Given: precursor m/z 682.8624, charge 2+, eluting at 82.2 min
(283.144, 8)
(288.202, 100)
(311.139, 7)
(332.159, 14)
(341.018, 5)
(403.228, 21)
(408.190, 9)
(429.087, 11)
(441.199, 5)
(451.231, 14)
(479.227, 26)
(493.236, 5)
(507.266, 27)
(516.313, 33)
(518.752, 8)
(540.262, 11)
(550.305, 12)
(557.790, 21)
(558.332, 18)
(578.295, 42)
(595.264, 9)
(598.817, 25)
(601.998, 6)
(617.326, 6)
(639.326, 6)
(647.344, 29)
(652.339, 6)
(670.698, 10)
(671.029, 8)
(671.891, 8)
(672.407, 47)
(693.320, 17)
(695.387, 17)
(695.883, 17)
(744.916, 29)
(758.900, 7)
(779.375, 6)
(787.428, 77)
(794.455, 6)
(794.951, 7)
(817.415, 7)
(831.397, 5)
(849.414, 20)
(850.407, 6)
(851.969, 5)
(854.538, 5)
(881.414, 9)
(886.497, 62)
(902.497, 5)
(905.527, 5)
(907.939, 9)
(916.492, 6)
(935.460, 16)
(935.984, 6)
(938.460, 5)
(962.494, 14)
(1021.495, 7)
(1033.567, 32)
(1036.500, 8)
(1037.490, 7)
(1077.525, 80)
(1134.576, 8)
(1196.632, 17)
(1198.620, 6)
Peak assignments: 288.202 (y2), 403.228 (y3), 516.313 (y4), 672.407 (y6), 787.428 (y7), 886.497 (y8), 1033.567 (y9), 1196.632 (y10), 598.817 (y10^2+), 647.344 (y11^2+), 332.159 (b3), 479.227 (b4), 578.295 (b5), 693.320 (b6), 849.414 (b8), 962.494 (b9), 1077.525 (b10), 831.397 (b8-18), 451.231 (a4), 550.305 (a5), 283.144 (int YF-28), 311.139 (int YF), 408.190 (int PYF)
Best candidate: APYFVDGVIN[Deamidated]LR (secure)
Formula: C64H97N15O18; Calculated monoisotopic mass: 1363.7136 Da; Precursor mass error: -2.5 ppm; Explained intensity: 65%; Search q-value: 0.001; Order taken from the database: G7-V8, L11-R12

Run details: Digestion: trypsin. Fragmentation was carried out by CID, with LTQ Orbitrap Velos as the instrument.